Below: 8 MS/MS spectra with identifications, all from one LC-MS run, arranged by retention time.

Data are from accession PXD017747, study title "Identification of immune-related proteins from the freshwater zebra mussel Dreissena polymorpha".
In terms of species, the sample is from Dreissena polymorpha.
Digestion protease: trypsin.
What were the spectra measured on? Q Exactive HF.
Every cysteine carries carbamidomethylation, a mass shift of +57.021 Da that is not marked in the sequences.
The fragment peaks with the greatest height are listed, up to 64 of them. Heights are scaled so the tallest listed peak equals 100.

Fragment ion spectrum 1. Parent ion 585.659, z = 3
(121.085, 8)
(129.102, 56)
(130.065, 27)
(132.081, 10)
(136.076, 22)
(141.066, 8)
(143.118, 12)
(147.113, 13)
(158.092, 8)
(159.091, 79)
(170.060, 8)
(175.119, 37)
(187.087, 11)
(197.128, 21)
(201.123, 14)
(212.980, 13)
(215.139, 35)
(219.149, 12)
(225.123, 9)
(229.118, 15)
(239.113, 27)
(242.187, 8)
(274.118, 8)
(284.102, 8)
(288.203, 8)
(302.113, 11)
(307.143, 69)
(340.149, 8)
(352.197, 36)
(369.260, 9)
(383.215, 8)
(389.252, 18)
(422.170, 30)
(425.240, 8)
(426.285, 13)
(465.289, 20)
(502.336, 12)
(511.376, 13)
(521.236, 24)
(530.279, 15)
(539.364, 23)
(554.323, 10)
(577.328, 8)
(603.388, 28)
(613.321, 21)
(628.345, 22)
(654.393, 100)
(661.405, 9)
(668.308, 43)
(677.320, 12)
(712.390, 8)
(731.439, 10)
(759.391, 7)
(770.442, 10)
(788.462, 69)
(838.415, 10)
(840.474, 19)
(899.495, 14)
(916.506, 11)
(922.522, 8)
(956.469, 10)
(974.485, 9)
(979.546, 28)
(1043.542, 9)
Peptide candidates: {"ELDILKGPLVM(ox)FHAR": "90%"}
Chemical formula: C80H131N21O21S
From protein: C1q domain-containing protein (DPMN_192709, A0A9D4BFD0)
Position in protein: 147-161
Annotation:
(121.085, 8) unknown
(129.102, 56) unknown
(130.065, 27) unknown
(132.081, 10) unknown
(136.076, 22) unknown
(141.066, 8) unknown
(143.118, 12) unknown
(147.113, 13) unknown
(158.092, 8) y1-17
(159.091, 79) unknown
(170.060, 8) unknown
(175.119, 37) y1
(187.087, 11) unknown
(197.128, 21) unknown
(201.123, 14) unknown
(212.980, 13) unknown
(215.139, 35) a2
(219.149, 12) unknown
(225.123, 9) b2-18
(229.118, 15) unknown
(239.113, 27) unknown
(242.187, 8) unknown
(274.118, 8) unknown
(284.102, 8) unknown
(288.203, 8) unknown
(302.113, 11) unknown
(307.143, 69) unknown
(340.149, 8) b3-18
(352.197, 36) unknown
(369.260, 9) unknown
(383.215, 8) y3
(389.252, 18) unknown
(422.170, 30) unknown
(425.240, 8) b8-17^2
(426.285, 13) unknown
(465.289, 20) unknown
(502.336, 12) unknown
(511.376, 13) unknown
(521.236, 24) unknown
(530.279, 15) y4
(539.364, 23) unknown
(554.323, 10) unknown
(577.328, 8) unknown
(603.388, 28) unknown
(613.321, 21) y5-64
(628.345, 22) unknown
(654.393, 100) unknown
(661.405, 9) unknown
(668.308, 43) unknown
(677.320, 12) y5
(712.390, 8) y6-64
(731.439, 10) unknown
(759.391, 7) unknown
(770.442, 10) unknown
(788.462, 69) unknown
(838.415, 10) unknown
(840.474, 19) unknown
(899.495, 14) unknown
(916.506, 11) unknown
(922.522, 8) y8-64
(956.469, 10) unknown
(974.485, 9) unknown
(979.546, 28) y9-64
(1043.542, 9) y9

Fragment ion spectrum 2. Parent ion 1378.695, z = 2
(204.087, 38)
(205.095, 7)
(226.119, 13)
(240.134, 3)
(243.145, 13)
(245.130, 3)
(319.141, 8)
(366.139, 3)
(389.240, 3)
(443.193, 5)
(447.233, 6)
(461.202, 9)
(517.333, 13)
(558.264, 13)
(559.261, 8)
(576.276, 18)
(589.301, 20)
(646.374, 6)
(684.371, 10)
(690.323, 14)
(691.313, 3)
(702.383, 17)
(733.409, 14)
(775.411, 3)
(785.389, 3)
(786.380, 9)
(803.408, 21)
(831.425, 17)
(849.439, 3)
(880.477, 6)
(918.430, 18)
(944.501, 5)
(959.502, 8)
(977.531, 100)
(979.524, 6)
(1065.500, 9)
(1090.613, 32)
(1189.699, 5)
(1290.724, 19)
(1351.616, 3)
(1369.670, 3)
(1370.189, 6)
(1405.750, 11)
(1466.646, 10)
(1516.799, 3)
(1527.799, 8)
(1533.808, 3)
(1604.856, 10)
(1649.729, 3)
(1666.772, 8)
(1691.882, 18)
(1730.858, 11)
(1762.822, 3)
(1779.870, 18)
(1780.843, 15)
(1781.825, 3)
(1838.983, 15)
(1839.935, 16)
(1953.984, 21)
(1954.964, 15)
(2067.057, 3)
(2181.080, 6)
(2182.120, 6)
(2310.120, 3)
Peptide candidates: {"GFNKENIDFSAQDTVLPFSEKLEK": "99%"}
Chemical formula: C124H190N30O41
From protein: Uncharacterized protein (DPMN_108189, A0A9D4QKP6)
Position in protein: 946-969
Annotation:
(204.087, 38) unknown
(205.095, 7) b2
(226.119, 13) unknown
(240.134, 3) unknown
(243.145, 13) internal-NK
(245.130, 3) internal-PF
(319.141, 8) b3
(366.139, 3) unknown
(389.240, 3) y3
(443.193, 5) unknown
(447.233, 6) b4
(461.202, 9) internal-PFSE
(517.333, 13) y4
(558.264, 13) b5-18
(559.261, 8) b5-17
(576.276, 18) b5
(589.301, 20) internal-PFSEK
(646.374, 6) y5
(684.371, 10) unknown
(690.323, 14) b6
(691.313, 3) unknown
(702.383, 17) internal-PFSEKL
(733.409, 14) y6
(775.411, 3) a7
(785.389, 3) b7-18
(786.380, 9) b7-17
(803.408, 21) b7
(831.425, 17) unknown
(849.439, 3) unknown
(880.477, 6) y7
(918.430, 18) b8
(944.501, 5) unknown
(959.502, 8) y8-18
(977.531, 100) y8
(979.524, 6) unknown
(1065.500, 9) b9
(1090.613, 32) y9
(1189.699, 5) y10
(1290.724, 19) y11
(1351.616, 3) b12
(1369.670, 3) precursor-18^2
(1370.189, 6) precursor-17^2
(1405.750, 11) y12
(1466.646, 10) b13
(1516.799, 3) y13-17
(1527.799, 8) unknown
(1533.808, 3) y13
(1604.856, 10) y14
(1649.729, 3) b15-17
(1666.772, 8) b15
(1691.882, 18) y15
(1730.858, 11) unknown
(1762.822, 3) b16-17
(1779.870, 18) b16
(1780.843, 15) unknown
(1781.825, 3) unknown
(1838.983, 15) y16
(1839.935, 16) unknown
(1953.984, 21) y17
(1954.964, 15) unknown
(2067.057, 3) y18
(2181.080, 6) y19
(2182.120, 6) unknown
(2310.120, 3) y20

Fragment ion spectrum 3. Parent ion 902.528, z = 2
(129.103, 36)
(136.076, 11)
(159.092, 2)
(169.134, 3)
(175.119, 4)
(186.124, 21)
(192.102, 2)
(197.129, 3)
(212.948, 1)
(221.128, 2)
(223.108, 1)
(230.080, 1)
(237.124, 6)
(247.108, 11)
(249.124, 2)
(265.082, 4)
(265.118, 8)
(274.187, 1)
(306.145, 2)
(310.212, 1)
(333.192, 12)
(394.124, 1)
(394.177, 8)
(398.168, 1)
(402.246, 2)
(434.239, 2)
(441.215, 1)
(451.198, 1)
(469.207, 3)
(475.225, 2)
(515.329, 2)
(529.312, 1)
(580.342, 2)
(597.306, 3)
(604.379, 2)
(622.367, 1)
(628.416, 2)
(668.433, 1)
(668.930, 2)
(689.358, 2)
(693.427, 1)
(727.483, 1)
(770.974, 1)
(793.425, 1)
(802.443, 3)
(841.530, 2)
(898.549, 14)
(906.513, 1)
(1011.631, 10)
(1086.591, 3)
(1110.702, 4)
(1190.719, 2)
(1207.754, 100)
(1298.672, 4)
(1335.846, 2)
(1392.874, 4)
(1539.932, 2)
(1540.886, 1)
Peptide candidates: {"YTFGKPVIGNVLLQVR": "99%"}
Chemical formula: C85H138N22O21
From protein: Uncharacterized protein (DPMN_108715, A0A9D4K9F4)
Position in protein: 293-308
Annotation:
(129.103, 36) unknown
(136.076, 11) imm(Y)
(159.092, 2) unknown
(169.134, 3) internal-PV-28
(175.119, 4) y1
(186.124, 21) internal-GK
(192.102, 2) unknown
(197.129, 3) internal-PV
(212.948, 1) unknown
(221.128, 2) internal-TF-28
(223.108, 1) unknown
(230.080, 1) unknown
(237.124, 6) a2
(247.108, 11) b2-18
(249.124, 2) internal-TF
(265.082, 4) unknown
(265.118, 8) b2
(274.187, 1) y2
(306.145, 2) internal-TFG
(310.212, 1) internal-PVI
(333.192, 12) internal-FGK
(394.124, 1) unknown
(394.177, 8) b3-18
(398.168, 1) unknown
(402.246, 2) y3
(434.239, 2) internal-TFGK
(441.215, 1) a4
(451.198, 1) b4-18
(469.207, 3) b4
(475.225, 2) unknown
(515.329, 2) y4
(529.312, 1) unknown
(580.342, 2) internal-PVIGNV
(597.306, 3) b5
(604.379, 2) y11^2
(622.367, 1) unknown
(628.416, 2) y5
(668.433, 1) y12^2
(668.930, 2) y12^2 13C
(689.358, 2) unknown
(693.427, 1) unknown
(727.483, 1) y6
(770.974, 1) unknown
(793.425, 1) b7
(802.443, 3) unknown
(841.530, 2) y7
(898.549, 14) y8
(906.513, 1) b8
(1011.631, 10) y9
(1086.591, 3) unknown
(1110.702, 4) y10
(1190.719, 2) y11-17
(1207.754, 100) y11
(1298.672, 4) unknown
(1335.846, 2) y12
(1392.874, 4) y13
(1539.932, 2) y14
(1540.886, 1) unknown

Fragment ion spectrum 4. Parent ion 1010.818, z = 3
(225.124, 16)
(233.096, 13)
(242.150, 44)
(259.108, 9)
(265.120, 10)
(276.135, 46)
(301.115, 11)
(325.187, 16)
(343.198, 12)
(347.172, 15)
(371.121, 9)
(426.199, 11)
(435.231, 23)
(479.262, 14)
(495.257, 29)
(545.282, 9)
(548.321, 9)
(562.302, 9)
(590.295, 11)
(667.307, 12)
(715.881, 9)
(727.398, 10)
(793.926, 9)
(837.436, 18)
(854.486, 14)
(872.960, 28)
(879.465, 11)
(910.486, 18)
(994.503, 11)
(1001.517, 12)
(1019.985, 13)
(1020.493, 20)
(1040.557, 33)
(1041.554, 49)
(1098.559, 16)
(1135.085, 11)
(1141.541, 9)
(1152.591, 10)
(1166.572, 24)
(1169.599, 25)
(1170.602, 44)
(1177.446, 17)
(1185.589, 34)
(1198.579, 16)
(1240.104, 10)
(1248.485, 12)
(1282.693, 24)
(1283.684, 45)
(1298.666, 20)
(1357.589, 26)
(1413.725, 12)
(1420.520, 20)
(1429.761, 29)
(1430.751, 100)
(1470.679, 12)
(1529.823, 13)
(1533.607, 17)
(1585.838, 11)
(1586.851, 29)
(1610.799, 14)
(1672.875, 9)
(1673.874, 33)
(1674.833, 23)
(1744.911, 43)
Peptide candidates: {"LQTYEPLNM(ox)HINM(ox)DISSTGGTFLPYR": "90%"}
Chemical formula: C133H204N34O43S2
From protein: beta-N-acetylhexosaminidase (DPMN_001001, A0A9D4MGY9)
Position in protein: 733-758
Annotation:
(225.124, 16) b2-17
(233.096, 13) unknown
(242.150, 44) b2
(259.108, 9) unknown
(265.120, 10) unknown
(276.135, 46) unknown
(301.115, 11) unknown
(325.187, 16) b3-18
(343.198, 12) b3
(347.172, 15) unknown
(371.121, 9) unknown
(426.199, 11) unknown
(435.231, 23) y3
(479.262, 14) unknown
(495.257, 29) unknown
(545.282, 9) unknown
(548.321, 9) y4
(562.302, 9) unknown
(590.295, 11) unknown
(667.307, 12) unknown
(715.881, 9) unknown
(727.398, 10) unknown
(793.926, 9) unknown
(837.436, 18) unknown
(854.486, 14) unknown
(872.960, 28) unknown
(879.465, 11) unknown
(910.486, 18) y8
(994.503, 11) y9-17
(1001.517, 12) unknown
(1019.985, 13) unknown
(1020.493, 20) unknown
(1040.557, 33) unknown
(1041.554, 49) unknown
(1098.559, 16) y10
(1135.085, 11) unknown
(1141.541, 9) y20-17^2
(1152.591, 10) unknown
(1166.572, 24) y21-64^2
(1169.599, 25) unknown
(1170.602, 44) unknown
(1177.446, 17) unknown
(1185.589, 34) y11
(1198.579, 16) y21^2
(1240.104, 10) unknown
(1248.485, 12) unknown
(1282.693, 24) unknown
(1283.684, 45) unknown
(1298.666, 20) y12
(1357.589, 26) unknown
(1413.725, 12) y13
(1420.520, 20) unknown
(1429.761, 29) unknown
(1430.751, 100) unknown
(1470.679, 12) b12
(1529.823, 13) unknown
(1533.607, 17) unknown
(1585.838, 11) unknown
(1586.851, 29) unknown
(1610.799, 14) unknown
(1672.875, 9) unknown
(1673.874, 33) unknown
(1674.833, 23) unknown
(1744.911, 43) unknown

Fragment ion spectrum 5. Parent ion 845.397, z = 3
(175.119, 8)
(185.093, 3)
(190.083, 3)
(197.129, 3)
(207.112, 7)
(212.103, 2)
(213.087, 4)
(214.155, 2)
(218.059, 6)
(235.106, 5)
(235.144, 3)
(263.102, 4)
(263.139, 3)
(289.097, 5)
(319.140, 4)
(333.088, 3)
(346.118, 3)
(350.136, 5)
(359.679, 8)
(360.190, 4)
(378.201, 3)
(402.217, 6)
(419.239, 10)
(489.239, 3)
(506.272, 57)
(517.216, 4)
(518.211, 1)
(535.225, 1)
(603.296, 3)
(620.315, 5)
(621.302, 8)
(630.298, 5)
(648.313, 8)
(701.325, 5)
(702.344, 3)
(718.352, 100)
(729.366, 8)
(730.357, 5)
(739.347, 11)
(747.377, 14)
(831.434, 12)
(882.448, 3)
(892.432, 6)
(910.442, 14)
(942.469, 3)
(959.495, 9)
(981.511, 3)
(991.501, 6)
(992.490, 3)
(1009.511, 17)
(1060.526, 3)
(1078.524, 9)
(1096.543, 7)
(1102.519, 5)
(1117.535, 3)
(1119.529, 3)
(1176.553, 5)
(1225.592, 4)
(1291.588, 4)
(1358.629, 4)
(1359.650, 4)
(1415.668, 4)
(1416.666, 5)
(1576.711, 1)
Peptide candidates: {"ENGPHLVYVSFDGCQIPDSPFR": "99%"}
Chemical formula: C113H164N30O35S
From protein: Uncharacterized protein (DPMN_118122, A0A9D4JN80)
Position in protein: 3592-3613
Annotation:
(175.119, 8) y1
(185.093, 3) internal-SP
(190.083, 3) unknown
(197.129, 3) unknown
(207.112, 7) internal-SF-28
(212.103, 2) unknown
(213.087, 4) internal-PD
(214.155, 2) unknown
(218.059, 6) internal-GC
(235.106, 5) internal-SF
(235.144, 3) internal-VY-28
(263.102, 4) internal-FD
(263.139, 3) internal-VY
(289.097, 5) internal-CQ
(319.140, 4) unknown
(333.088, 3) internal-DGC
(346.118, 3) internal-GCQ
(350.136, 5) internal-SFD
(359.679, 8) y6^2
(360.190, 4) unknown
(378.201, 3) unknown
(402.217, 6) y3-17
(419.239, 10) y3
(489.239, 3) y4-17
(506.272, 57) y4
(517.216, 4) b5-18
(518.211, 1) unknown
(535.225, 1) b5
(603.296, 3) y5-18
(620.315, 5) a6
(621.302, 8) y5
(630.298, 5) b6-18
(648.313, 8) b6
(701.325, 5) y6-17
(702.344, 3) unknown
(718.352, 100) y6
(729.366, 8) b7-18
(730.357, 5) b7-17
(739.347, 11) unknown
(747.377, 14) b7
(831.434, 12) y7
(882.448, 3) a8
(892.432, 6) b8-18
(910.442, 14) b8
(942.469, 3) y8-17
(959.495, 9) y8
(981.511, 3) a9
(991.501, 6) b9-18
(992.490, 3) b9-17
(1009.511, 17) b9
(1060.526, 3) unknown
(1078.524, 9) b10-18
(1096.543, 7) b10
(1102.519, 5) unknown
(1117.535, 3) y19^2
(1119.529, 3) y9
(1176.553, 5) y10
(1225.592, 4) b11-18
(1291.588, 4) y11
(1358.629, 4) b12
(1359.650, 4) unknown
(1415.668, 4) b13
(1416.666, 5) b13 13C
(1576.711, 1) unknown

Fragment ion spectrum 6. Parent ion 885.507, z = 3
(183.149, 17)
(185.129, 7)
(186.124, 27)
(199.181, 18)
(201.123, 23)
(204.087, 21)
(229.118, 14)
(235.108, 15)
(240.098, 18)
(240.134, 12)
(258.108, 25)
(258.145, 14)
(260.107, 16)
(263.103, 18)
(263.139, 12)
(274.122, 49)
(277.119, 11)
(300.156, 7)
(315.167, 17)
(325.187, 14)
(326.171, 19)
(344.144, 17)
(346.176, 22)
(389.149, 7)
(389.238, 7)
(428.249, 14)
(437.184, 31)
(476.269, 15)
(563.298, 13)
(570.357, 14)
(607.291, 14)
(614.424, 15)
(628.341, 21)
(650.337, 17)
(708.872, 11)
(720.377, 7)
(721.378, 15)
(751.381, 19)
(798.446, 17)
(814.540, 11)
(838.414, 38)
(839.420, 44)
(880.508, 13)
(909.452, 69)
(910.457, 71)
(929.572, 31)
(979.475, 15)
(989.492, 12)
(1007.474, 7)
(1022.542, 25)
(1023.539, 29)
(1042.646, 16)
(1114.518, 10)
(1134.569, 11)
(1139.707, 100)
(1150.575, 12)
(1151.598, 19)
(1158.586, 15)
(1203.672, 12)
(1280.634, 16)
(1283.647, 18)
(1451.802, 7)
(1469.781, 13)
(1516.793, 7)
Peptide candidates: {"GKELTAIM(ox)EKGELVPLDTVLQLLK": "90%"}
Chemical formula: C119H208N28O37S
From protein: adenylate kinase (DPMN_152544, A0A9D4FHM8)
Position in protein: 69-92
Annotation:
(183.149, 17) unknown
(185.129, 7) unknown
(186.124, 27) b2
(199.181, 18) unknown
(201.123, 23) unknown
(204.087, 21) unknown
(229.118, 14) unknown
(235.108, 15) unknown
(240.098, 18) unknown
(240.134, 12) unknown
(258.108, 25) unknown
(258.145, 14) unknown
(260.107, 16) unknown
(263.103, 18) unknown
(263.139, 12) unknown
(274.122, 49) unknown
(277.119, 11) unknown
(300.156, 7) internal-GEL
(315.167, 17) b3
(325.187, 14) unknown
(326.171, 19) internal-PLD
(344.144, 17) unknown
(346.176, 22) unknown
(389.149, 7) unknown
(389.238, 7) unknown
(428.249, 14) b4
(437.184, 31) unknown
(476.269, 15) unknown
(563.298, 13) unknown
(570.357, 14) y10^2
(607.291, 14) unknown
(614.424, 15) y5
(628.341, 21) unknown
(650.337, 17) unknown
(708.872, 11) b13^2
(720.377, 7) unknown
(721.378, 15) unknown
(751.381, 19) unknown
(798.446, 17) unknown
(814.540, 11) y7
(838.414, 38) unknown
(839.420, 44) unknown
(880.508, 13) unknown
(909.452, 69) unknown
(910.457, 71) unknown
(929.572, 31) y8
(979.475, 15) unknown
(989.492, 12) b9
(1007.474, 7) unknown
(1022.542, 25) unknown
(1023.539, 29) unknown
(1042.646, 16) y9
(1114.518, 10) unknown
(1134.569, 11) unknown
(1139.707, 100) y10
(1150.575, 12) unknown
(1151.598, 19) unknown
(1158.586, 15) unknown
(1203.672, 12) unknown
(1280.634, 16) unknown
(1283.647, 18) unknown
(1451.802, 7) b14-64
(1469.781, 13) unknown
(1516.793, 7) unknown

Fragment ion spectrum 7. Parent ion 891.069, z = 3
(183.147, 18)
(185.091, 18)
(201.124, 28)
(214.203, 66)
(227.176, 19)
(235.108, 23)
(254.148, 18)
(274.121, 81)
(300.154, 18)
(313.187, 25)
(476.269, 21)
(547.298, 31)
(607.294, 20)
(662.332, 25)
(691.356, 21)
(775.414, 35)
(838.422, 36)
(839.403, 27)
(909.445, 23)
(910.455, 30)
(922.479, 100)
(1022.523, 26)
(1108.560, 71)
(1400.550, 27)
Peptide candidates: {"TTEYNDRNDQYYWFLDALGMR": "90%"}
Chemical formula: C119H167N31O38S
From protein: glutamate--tRNA ligase (DPMN_099583, A0A9D4LF73)
Position in protein: 400-420
Annotation:
(183.147, 18) unknown
(185.091, 18) b2-18
(201.124, 28) unknown
(214.203, 66) unknown
(227.176, 19) unknown
(235.108, 23) unknown
(254.148, 18) unknown
(274.121, 81) unknown
(300.154, 18) internal-LDA
(313.187, 25) unknown
(476.269, 21) y4
(547.298, 31) y5
(607.294, 20) unknown
(662.332, 25) y6
(691.356, 21) unknown
(775.414, 35) y7
(838.422, 36) unknown
(839.403, 27) y13^2
(909.445, 23) unknown
(910.455, 30) unknown
(922.479, 100) y8
(1022.523, 26) unknown
(1108.560, 71) y9
(1400.550, 27) b11

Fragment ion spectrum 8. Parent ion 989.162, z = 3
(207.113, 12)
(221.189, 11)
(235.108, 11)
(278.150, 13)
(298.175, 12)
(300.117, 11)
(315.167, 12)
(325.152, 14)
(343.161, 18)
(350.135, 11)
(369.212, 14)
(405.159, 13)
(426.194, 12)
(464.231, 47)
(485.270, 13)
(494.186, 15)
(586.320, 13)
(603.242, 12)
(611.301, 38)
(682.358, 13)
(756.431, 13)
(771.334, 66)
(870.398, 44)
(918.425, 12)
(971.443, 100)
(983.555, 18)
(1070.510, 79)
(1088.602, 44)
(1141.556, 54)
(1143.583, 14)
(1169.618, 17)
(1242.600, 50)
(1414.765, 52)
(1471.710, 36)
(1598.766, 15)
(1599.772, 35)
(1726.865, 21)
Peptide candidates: {"TASTTDYALTTIKQDLTAVTVCFWMK": "90%"}
Chemical formula: C132H209N31O42S2
Annotation:
(207.113, 12) internal-YA-28
(221.189, 11) unknown
(235.108, 11) internal-YA
(278.150, 13) y2
(298.175, 12) unknown
(300.117, 11) unknown
(315.167, 12) unknown
(325.152, 14) unknown
(343.161, 18) b4-18
(350.135, 11) internal-DYA
(369.212, 14) unknown
(405.159, 13) internal-STTD
(426.194, 12) unknown
(464.231, 47) y3
(485.270, 13) internal-IKQD
(494.186, 15) internal-CFW
(586.320, 13) unknown
(603.242, 12) unknown
(611.301, 38) y4
(682.358, 13) unknown
(756.431, 13) unknown
(771.334, 66) y5
(870.398, 44) y6
(918.425, 12) unknown
(971.443, 100) y7
(983.555, 18) unknown
(1070.510, 79) y8
(1088.602, 44) unknown
(1141.556, 54) y9
(1143.583, 14) unknown
(1169.618, 17) unknown
(1242.600, 50) y10
(1414.765, 52) unknown
(1471.710, 36) unknown
(1598.766, 15) y13
(1599.772, 35) unknown
(1726.865, 21) y14